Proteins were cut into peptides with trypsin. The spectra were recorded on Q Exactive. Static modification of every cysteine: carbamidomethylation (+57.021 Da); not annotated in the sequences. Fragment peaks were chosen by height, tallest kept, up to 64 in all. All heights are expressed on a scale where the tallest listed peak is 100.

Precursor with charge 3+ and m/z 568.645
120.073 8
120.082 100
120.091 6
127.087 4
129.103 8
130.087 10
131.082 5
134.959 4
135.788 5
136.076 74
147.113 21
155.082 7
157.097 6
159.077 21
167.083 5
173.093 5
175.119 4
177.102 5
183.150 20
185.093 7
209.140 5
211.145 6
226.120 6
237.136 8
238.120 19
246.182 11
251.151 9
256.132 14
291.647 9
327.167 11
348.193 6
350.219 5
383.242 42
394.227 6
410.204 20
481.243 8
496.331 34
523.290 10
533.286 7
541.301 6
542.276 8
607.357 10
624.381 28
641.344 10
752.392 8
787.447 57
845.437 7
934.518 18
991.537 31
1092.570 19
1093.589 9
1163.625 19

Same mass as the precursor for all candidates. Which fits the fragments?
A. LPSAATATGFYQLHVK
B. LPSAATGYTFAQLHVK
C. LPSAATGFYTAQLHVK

A.

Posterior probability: 99%
Assigned peaks: 120.082: immonium F | 136.076: immonium Y | 787.447: y6 | 383.242: y3 | 496.331: y4 | 991.537: y8 | 624.381: y5 | 147.113: y1 | 159.077: int(SA) | 183.150: a2 | 1163.625: y10 | 238.120: int(PSA-H2O) | 934.518: y7 | 256.132: int(PSA) | 327.167: int(PSAA) | 246.182: y2 | 607.357: y5-NH3 | 523.290: b6-H2O | 130.087: y1-NH3 | 251.151: int(LH) | 542.276: int(YQLH) | 237.136: int(HV) | 752.392: b9-H2O | 129.103: y1-H2O | 185.093: int(PS) | 155.082: int(AT-H2O) | 394.227: y6++ | 157.097: int(PS-CO) | 541.301: b6 | 211.145: b2 | 350.219: int(LHV) | 167.083: int(PS-H2O) | 131.082: int(SA-CO) | 173.093: int(AT) | 209.140: int(HV-CO)